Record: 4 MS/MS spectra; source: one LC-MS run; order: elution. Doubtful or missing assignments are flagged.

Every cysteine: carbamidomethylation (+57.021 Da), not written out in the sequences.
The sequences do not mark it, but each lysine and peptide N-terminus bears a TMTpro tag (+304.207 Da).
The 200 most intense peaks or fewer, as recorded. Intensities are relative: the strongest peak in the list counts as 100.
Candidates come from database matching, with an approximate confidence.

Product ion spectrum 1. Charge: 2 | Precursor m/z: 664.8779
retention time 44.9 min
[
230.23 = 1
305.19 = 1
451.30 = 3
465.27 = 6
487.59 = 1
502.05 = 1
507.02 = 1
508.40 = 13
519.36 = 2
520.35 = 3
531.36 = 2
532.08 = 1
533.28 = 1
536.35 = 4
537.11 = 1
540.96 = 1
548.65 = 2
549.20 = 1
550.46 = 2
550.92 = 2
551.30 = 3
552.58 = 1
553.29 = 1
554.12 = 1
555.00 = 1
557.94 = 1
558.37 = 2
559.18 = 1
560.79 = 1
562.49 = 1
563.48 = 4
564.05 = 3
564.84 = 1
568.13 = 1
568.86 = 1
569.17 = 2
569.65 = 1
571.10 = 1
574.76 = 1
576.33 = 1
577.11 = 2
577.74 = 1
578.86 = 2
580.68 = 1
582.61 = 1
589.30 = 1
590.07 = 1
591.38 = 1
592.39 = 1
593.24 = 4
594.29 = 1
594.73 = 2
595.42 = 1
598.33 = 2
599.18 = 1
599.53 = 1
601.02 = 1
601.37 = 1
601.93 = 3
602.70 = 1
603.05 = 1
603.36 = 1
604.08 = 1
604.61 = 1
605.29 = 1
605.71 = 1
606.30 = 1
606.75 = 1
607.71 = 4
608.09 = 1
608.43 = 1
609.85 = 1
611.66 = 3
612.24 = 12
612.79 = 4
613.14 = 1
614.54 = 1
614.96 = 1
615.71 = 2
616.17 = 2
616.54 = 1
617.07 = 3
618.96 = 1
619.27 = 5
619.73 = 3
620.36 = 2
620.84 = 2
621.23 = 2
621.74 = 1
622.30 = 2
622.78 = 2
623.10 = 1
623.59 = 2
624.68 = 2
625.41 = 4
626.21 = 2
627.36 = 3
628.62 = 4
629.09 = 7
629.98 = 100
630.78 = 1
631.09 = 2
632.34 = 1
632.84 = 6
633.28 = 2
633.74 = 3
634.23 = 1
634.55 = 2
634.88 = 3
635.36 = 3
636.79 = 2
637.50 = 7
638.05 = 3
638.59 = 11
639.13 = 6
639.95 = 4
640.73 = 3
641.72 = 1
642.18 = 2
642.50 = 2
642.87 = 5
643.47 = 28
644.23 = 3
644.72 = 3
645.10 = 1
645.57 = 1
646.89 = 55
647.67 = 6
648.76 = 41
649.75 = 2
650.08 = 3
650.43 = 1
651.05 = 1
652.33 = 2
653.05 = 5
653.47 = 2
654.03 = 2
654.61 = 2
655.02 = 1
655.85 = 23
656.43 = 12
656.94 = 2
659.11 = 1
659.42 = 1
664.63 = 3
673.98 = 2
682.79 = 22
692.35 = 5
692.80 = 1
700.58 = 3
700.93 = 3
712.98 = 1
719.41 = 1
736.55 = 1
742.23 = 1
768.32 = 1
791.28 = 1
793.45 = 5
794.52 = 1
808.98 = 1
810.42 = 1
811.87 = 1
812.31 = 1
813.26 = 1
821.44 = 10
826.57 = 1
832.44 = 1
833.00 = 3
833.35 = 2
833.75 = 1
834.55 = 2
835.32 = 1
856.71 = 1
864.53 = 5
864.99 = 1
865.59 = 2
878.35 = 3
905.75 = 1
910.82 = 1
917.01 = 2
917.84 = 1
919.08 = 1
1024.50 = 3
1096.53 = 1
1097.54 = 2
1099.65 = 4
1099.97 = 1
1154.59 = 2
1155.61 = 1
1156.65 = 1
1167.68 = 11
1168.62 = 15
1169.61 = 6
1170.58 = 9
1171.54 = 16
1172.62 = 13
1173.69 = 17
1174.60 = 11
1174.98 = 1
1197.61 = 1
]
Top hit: CAGVEGK, favoured
Annotation:
- 655.85: parent-H2O++
- 508.40: y2 or a2
- 821.44: b5
- 637.50: y3
- 465.27: b1
- 864.53: y6
- 692.35: b4
- 593.24: b3
- 536.35: b2
- 878.35: b6
- 451.30: y1
- 594.29: b3 isotope

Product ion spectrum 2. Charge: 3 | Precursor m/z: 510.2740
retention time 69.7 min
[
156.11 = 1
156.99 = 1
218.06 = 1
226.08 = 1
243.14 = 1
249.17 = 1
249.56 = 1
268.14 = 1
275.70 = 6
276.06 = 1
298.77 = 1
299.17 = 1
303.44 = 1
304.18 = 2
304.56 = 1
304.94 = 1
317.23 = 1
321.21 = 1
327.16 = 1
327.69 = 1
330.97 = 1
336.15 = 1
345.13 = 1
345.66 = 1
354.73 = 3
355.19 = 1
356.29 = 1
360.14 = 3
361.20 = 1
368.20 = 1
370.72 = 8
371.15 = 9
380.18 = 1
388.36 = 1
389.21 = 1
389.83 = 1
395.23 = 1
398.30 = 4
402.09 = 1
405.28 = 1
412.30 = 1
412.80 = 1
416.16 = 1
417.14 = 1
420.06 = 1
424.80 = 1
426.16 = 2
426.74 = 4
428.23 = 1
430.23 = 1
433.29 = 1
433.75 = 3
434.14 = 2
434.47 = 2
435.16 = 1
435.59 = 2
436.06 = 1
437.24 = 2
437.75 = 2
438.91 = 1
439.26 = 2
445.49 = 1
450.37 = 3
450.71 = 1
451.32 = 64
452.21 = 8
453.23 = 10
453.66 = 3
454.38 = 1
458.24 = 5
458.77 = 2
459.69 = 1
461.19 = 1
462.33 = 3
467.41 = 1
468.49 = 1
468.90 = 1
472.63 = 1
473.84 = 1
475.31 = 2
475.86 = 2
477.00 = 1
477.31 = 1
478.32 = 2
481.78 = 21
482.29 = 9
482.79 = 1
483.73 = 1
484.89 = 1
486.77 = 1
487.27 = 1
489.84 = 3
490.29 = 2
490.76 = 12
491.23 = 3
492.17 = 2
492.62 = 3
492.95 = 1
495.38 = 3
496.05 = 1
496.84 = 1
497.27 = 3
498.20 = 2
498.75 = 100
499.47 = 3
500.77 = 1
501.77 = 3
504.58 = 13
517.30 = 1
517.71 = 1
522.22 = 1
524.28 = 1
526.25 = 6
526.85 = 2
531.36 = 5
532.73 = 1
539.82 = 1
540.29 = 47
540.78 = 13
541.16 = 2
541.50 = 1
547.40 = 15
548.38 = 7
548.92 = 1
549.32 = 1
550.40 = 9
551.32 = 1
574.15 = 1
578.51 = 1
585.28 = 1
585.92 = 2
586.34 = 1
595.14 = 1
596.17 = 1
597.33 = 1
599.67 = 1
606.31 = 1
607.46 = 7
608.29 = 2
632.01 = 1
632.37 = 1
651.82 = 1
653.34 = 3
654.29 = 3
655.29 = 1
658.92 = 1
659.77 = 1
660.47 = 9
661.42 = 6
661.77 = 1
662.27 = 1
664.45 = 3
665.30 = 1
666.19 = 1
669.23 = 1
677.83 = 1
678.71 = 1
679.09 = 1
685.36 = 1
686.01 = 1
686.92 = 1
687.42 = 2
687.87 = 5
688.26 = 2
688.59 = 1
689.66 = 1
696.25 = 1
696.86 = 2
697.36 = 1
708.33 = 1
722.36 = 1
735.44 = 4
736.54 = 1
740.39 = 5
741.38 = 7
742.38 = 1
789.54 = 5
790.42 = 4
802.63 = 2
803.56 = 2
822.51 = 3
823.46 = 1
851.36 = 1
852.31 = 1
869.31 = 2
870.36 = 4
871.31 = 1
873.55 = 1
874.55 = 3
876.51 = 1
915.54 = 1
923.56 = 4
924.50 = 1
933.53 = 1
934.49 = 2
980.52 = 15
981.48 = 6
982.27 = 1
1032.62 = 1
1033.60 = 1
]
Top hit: ELLESGVHFGH, probable
Mods: only the fixed ones; Chemical formula: C63[13C]7H106N16[15N]2O20; Matched intensity: 11%; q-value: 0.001; Taxon: Streptomyces formicae; Order not shown by the fragments: E1-L2, G6-V7, F9-G10
Annotation:
- 547.40: b2
- 504.58: parent-H2O+++
- 660.47: b3
- 371.15: y7++
- 789.54: b4
- 740.39: y7
- 497.27: y4
- 360.14: y3
- 653.34: y6
- 687.42: b10++
- 869.31: y8
- 361.20: y3 isotope

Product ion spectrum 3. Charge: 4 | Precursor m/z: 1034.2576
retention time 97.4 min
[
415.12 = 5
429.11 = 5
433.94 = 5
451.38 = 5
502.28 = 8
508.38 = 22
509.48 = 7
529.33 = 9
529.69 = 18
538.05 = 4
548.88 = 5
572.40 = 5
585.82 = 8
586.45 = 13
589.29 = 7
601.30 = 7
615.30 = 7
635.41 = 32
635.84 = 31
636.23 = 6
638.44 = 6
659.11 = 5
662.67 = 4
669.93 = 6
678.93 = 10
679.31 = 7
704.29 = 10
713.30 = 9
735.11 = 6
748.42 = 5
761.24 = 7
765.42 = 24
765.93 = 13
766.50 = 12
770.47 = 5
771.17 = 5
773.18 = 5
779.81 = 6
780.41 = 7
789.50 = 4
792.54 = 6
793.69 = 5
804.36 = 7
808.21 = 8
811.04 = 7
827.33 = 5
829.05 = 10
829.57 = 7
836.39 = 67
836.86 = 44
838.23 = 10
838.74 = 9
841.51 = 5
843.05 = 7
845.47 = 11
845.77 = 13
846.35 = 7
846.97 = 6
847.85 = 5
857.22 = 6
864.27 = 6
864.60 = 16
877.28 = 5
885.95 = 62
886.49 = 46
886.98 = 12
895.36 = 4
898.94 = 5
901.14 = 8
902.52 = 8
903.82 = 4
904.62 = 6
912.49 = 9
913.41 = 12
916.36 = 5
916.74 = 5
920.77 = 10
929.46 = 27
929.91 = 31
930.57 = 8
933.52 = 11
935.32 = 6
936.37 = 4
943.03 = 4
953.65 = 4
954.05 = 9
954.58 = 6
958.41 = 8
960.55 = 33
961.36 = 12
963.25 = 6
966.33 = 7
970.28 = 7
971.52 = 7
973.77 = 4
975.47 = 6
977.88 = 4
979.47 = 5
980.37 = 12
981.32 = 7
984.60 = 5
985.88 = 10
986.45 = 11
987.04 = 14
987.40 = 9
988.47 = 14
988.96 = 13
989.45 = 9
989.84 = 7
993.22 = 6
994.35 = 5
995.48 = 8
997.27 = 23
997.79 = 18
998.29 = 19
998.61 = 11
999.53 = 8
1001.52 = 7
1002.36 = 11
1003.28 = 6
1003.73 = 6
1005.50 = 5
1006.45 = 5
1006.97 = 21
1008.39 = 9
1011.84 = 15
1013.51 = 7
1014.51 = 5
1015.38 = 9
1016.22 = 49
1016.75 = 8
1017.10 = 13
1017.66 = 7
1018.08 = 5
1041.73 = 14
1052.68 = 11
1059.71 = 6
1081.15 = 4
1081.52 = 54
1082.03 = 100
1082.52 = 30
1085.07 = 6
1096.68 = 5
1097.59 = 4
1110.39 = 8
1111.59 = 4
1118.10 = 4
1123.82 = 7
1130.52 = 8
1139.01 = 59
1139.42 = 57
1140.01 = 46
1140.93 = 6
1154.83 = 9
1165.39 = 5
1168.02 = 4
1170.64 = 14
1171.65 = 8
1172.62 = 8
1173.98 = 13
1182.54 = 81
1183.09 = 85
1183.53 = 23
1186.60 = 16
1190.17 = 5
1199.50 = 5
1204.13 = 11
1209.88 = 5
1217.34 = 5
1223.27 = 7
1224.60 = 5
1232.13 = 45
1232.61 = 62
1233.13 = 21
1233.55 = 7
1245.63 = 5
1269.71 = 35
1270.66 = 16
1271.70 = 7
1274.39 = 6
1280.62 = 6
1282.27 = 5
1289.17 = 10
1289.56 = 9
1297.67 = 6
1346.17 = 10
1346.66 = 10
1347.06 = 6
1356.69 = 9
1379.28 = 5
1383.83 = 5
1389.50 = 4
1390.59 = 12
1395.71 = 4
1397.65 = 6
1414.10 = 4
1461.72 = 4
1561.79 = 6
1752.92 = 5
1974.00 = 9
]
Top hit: FYTEDPIVSSDIVSDPASCTFDSSLTMVQEGK, secure
Mods: only the fixed ones; Chemical formula: C168[13C]14H283N37[15N]4O63S2; Matched intensity: 24%; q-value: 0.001; Taxon: Streptomyces formicae; Order not shown by the fragments: F1-Y2, T3-E4, P6-I7, D11-I12, P16-A17, C19-D22, S23-L25, Q29-E30
Annotation:
- 1182.54: y19++
- 885.95: b13++
- 1139.01: y18++
- 1081.52: y17++
- 1232.13: y20++
- 1269.71: b8
- 960.55: b5
- 635.41: b8++
- 765.42: y4
- 508.38: y2
- 997.79: y15++
- 864.60: y5
- 1270.66: b8 isotope
- 1170.64: b7
- 961.36: b5 isotope
- 845.47: b4
- 1346.17: y22++
- 1356.69: b9
- 954.05: y14++
- 995.48: y6
- 1171.65: b7 isotope
- 509.48: y2 isotope
- 615.30: b2
- 451.38: y1
- 1383.83: y10
- 1096.68: y7

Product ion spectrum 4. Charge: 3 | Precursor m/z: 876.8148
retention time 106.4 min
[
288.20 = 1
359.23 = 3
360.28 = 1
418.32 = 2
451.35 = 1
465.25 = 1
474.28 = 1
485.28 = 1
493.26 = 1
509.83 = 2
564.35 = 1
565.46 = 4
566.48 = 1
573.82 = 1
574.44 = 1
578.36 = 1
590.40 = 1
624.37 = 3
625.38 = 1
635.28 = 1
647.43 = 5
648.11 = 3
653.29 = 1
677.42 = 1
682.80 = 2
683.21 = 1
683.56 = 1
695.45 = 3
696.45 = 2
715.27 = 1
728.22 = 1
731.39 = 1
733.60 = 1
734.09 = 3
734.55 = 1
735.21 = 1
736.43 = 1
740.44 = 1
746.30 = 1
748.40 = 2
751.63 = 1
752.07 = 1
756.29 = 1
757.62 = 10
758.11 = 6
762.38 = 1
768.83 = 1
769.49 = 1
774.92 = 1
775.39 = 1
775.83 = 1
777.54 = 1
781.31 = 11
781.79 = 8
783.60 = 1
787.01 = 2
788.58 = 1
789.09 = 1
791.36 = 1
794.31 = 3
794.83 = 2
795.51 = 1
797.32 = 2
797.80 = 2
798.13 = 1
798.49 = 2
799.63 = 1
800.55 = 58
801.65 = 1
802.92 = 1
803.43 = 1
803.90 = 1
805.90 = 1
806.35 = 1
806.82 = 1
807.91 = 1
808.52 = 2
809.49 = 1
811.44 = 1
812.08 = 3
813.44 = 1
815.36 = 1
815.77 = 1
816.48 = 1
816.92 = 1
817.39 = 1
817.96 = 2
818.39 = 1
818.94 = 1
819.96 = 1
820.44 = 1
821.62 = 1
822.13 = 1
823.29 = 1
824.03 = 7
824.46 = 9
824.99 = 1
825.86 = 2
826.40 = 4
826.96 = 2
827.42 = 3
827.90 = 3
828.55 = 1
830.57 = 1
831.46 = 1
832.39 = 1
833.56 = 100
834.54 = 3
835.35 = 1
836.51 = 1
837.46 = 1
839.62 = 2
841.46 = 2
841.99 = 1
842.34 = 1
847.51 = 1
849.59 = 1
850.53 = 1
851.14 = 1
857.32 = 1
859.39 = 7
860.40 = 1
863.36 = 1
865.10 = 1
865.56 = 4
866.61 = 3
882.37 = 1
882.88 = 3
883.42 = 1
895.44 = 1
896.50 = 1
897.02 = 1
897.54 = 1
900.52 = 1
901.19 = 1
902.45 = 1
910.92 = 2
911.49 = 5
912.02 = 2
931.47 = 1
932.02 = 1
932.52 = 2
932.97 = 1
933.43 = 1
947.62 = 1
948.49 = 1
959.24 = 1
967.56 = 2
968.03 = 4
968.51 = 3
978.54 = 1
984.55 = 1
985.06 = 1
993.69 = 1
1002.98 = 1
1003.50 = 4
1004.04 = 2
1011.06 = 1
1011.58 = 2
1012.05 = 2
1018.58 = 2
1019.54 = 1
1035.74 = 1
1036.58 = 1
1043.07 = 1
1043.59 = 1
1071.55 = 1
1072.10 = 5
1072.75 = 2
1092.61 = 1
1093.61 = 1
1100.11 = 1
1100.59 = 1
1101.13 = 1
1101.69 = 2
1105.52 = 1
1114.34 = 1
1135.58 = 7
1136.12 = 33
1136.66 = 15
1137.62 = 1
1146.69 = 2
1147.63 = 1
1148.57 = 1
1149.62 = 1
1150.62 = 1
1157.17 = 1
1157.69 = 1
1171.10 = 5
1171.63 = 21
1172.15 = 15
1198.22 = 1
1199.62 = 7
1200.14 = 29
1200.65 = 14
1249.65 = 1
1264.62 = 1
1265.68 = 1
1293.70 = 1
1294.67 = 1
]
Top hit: LFPGDIAQFADGGGLGLAHGAAGVL, probable
Mods: only the fixed ones; Chemical formula: C114[13C]7H187N29[15N]2O34; Matched intensity: 7%; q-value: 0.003; Taxon: Streptomyces formicae; Order not shown by the fragments: L1-F2, P3-I6, A7-L15, G16-L17, H19-A21, V24-L25
Annotation:
- 1199.62: b23++
- 1135.58: b21++
- 1171.10: b22++
- 865.56: y10
- 565.46: b2
- 695.45: y8
- 359.23: y4
- 866.61: y10 isotope
- 624.37: y7
- 967.56: b17++
- 841.46: y19++
- 566.48: b2 isotope
- 625.38: y7 isotope
- 360.28: y4 isotope

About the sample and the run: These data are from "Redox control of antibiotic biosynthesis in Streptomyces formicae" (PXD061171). Source species: Streptomyces formicae. Recorded for this sample: material: whole-cell biomass; medium: SFM agar; time: 5 days growth. Cleaved with trypsin. Data were collected with CID fragmentation on Orbitrap Eclipse. MS2 resolution: low (0.5 m/z tolerance).